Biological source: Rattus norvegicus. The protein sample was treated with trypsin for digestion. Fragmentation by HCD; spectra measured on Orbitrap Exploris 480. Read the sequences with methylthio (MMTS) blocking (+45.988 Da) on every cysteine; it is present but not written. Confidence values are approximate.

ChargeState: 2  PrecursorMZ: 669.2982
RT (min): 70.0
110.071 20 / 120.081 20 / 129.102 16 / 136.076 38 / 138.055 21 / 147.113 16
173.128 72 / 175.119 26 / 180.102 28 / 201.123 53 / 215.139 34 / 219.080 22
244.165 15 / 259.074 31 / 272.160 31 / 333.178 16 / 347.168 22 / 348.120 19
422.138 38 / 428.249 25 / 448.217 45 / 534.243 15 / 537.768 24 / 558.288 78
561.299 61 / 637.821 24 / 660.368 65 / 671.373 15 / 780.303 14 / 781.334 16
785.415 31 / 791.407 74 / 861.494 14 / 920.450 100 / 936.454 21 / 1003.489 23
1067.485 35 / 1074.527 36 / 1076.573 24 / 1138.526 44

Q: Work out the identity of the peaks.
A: 147.113 y1, 333.178 y3, 558.288 y5, 671.373 y6, 785.415 y7, 259.074 b2, 422.138 b3, 780.303 b6, 129.102 y1-18, 136.076 Y immonium

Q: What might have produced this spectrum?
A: (-17.03)-QM(+15.99)YMNLPQGEK
Probability: 0.98